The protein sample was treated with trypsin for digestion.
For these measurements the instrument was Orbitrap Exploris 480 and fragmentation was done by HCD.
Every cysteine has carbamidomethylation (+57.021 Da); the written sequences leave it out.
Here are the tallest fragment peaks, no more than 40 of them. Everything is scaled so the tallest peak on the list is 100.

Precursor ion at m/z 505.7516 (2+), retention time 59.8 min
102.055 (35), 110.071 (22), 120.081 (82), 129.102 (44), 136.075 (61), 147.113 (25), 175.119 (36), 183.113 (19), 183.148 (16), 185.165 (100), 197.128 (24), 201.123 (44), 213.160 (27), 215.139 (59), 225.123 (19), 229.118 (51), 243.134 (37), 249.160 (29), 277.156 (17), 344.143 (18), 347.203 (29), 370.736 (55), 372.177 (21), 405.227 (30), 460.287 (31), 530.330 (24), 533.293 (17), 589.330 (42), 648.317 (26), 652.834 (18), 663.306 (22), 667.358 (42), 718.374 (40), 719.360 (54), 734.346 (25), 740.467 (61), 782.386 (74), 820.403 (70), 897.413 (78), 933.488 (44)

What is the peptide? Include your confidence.
LDDYVVMR (confident)

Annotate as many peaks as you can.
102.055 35 unknown
110.071 22 unknown
120.081 82 unknown
129.102 44 unknown
136.075 61 imm. Y
147.113 25 unknown
175.119 36 y1
183.113 19 unknown
183.148 16 unknown
185.165 100 unknown
197.128 24 unknown
201.123 44 a2
213.160 27 unknown
215.139 59 unknown
225.123 19 unknown
229.118 51 b2
243.134 37 unknown
249.160 29 unknown
277.156 17 unknown
344.143 18 b3
347.203 29 unknown
370.736 55 unknown
372.177 21 unknown
405.227 30 y3
460.287 31 unknown
530.330 24 unknown
533.293 17 unknown
589.330 42 unknown
648.317 26 unknown
652.834 18 unknown
663.306 22 unknown
667.358 42 y5
718.374 40 unknown
719.360 54 unknown
734.346 25 unknown
740.467 61 unknown
782.386 74 y6
820.403 70 unknown
897.413 78 y7
933.488 44 unknown
Probably co-isolated: IVELELTADEKEK, charge 3, m/z 506.27; its peaks: y1 147.113, b2 213.160, y4 533.293, y5 648.317, y6 719.360, y7 820.403, y8 933.488